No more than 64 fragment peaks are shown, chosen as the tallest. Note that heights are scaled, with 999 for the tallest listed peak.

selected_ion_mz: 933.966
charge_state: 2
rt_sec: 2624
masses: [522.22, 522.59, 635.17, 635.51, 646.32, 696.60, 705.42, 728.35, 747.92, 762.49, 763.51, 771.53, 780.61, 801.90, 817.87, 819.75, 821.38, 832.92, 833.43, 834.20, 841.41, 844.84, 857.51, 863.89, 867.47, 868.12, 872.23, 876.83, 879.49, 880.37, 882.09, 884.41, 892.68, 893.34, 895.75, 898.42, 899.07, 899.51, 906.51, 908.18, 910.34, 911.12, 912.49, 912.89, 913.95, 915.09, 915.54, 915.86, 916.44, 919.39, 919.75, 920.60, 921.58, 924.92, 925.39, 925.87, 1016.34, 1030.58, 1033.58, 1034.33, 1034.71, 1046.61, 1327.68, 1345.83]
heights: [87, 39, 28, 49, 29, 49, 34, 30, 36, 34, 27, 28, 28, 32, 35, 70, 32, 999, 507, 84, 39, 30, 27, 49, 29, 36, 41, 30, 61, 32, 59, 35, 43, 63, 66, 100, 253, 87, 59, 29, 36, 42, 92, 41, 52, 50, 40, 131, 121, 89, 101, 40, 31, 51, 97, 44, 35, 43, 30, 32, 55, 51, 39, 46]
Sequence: SDPFEEKDGVKLPSYR (prob. 0.99)
PTMs: none; Molecular formula: C83H127N21O28; Explained intensity: 41%; Backbone bonds with an ion: 6 of 15; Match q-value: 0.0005
Marked peaks: [(522.22, "y4"), (635.51, "y5"), (705.42, "b6"), (832.92, "y14^2"), (833.43, "b7"), (919.75, "y8"), (920.60, "y8+i"), (1034.71, "y9"), (1327.68, "b12-H2O"), (1345.83, "b12")]

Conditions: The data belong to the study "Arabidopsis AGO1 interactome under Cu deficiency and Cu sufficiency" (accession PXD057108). Taxon: Arabidopsis thaliana. Conditions of this sample: strain: Col-0; material: seedlings; time: 12 days growth; extract: Strep-Tactin affinity purification of TST-AGO1 complexes. Proteins were subjected to digestion with trypsin. Run on Orbitrap Fusion, fragmented with CID. Fragments were measured at unit resolution, so match them within 0.5 m/z.